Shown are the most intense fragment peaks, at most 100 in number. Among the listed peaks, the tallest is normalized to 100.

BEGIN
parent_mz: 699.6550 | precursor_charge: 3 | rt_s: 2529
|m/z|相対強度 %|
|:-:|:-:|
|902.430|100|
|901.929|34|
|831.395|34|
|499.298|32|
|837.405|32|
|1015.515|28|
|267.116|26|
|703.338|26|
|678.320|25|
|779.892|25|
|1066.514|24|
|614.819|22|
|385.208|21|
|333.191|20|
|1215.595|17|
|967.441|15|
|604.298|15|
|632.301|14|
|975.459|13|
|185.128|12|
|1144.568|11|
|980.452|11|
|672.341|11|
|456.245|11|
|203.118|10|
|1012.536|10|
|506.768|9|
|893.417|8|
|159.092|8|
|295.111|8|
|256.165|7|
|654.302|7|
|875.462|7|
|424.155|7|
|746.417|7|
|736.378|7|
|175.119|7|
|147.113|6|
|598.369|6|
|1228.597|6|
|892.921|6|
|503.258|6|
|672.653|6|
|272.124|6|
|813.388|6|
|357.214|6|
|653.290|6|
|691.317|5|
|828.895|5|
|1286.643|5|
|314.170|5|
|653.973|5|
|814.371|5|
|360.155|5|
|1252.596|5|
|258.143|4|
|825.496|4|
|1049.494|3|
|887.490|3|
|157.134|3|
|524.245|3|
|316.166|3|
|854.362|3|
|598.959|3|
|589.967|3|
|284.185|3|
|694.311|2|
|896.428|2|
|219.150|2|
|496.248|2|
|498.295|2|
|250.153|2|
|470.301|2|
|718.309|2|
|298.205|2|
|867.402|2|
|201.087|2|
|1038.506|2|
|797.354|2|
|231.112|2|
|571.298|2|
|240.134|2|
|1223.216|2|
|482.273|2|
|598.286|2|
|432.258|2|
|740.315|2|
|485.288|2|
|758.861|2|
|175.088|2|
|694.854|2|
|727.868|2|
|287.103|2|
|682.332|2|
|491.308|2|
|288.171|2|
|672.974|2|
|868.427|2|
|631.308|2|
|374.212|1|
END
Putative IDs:
1. M[+15.9949]FEDSQDSC[+57.0215]RNLVPVQR (99%)
Modifications: oxidation on M1 and carbamidomethylation on C9 | Chemical formula: C85H137N27O31S2 | Error: +0.8 ppm | Protein match: Nuclear autoantigen Sp-100 (SP100, P23497) | Location: 88-104 | Precursor neutral mass: 2095.943 Da
Assignments: y1 175.119; b2-CH4SO 231.112; y4(2+) 250.153; a2 267.116; b2 295.111; b3-CH4SO 360.155; b3 424.155; y4-NH3 482.273; y8(2+) 491.308; y4 499.298; y5 598.369; y11(2+) 672.341; parent-CH4SO(3+) 678.320; y12-NH3(2+) 727.868; y12(2+) 736.378; y13(2+) 779.892; y7 825.496; y14-NH3(2+) 828.895; y14(2+) 837.405; y15-H2O(2+) 892.921; y15-NH3(2+) 893.417; y15(2+) 901.929; y16(2+) 975.459

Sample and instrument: Source organism: Homo sapiens. Recorded for this sample: strain: U2OS; treatment: untreated; time: 0 h; extract: His10-SUMO-2 conjugate purification (denaturing). Proteins were digested with trypsin. MS2 fragmentation method: HCD.